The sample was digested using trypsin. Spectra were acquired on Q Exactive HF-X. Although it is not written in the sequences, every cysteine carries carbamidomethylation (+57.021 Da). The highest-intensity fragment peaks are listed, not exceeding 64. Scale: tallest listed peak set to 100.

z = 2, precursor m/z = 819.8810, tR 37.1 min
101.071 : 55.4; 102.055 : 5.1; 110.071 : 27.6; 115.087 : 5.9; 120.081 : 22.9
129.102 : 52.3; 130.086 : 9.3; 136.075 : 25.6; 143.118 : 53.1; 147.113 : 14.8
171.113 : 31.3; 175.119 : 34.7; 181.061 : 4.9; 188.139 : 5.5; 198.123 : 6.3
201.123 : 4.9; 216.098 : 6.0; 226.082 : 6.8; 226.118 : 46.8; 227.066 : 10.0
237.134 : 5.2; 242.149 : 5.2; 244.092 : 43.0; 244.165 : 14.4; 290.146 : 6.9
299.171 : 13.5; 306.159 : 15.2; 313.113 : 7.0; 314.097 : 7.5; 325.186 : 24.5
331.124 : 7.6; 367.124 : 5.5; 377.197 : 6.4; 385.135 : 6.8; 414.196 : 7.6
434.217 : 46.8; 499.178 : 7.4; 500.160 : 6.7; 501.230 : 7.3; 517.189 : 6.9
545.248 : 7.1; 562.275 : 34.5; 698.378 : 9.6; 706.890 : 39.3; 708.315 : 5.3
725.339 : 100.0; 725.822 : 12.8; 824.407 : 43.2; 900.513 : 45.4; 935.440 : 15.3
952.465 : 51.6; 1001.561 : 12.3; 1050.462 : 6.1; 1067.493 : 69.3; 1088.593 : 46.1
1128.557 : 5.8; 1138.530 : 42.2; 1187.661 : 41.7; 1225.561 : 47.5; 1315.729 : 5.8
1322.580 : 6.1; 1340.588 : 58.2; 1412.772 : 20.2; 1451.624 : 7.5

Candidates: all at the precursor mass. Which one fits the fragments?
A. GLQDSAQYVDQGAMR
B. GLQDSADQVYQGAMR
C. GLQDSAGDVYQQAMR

B, which is GLQDSADQVYQGAMR.

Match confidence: very high, 99%
Assigned peaks:
| m/z | ion |
|---|---|
| 175.12 | y1 |
| 306.16 | y2 |
| 377.20 | y3 |
| 434.22 | y4 |
| 562.28 | y5 |
| 725.34 | y6 |
| 824.41 | y7 |
| 952.47 | y8 |
| 1067.49 | y9 |
| 1138.53 | y10 |
| 1225.56 | y11 |
| 1340.59 | y12 |
| 171.11 | b2 |
| 299.17 | b3 |
| 414.20 | b4 |
| 501.23 | b5 |
| 545.25 | y5-NH3 |
| 708.32 | y6-NH3 |
| 935.44 | y8-NH3 |
| 1050.46 | y9-NH3 |
| 1322.58 | y12-H2O |
| 1451.62 | y13-NH3 |
| 725.82 | y13-H2O++ |
| 143.12 | a2 |
| 216.10 | internal QD-CO |
| 242.15 | internal LQ |
| 244.09 | internal QD |
| 313.11 | internal QDS-H2O |
| 331.12 | internal QDS |
| 101.07 | imm. Q |
| 136.08 | imm. Y |
Another precursor seems to contribute: KVPQVSTPTLVEVSR [z=2] - y8 900.51, y9 1001.56, y10 1088.59, y11 1187.66, y13 1412.77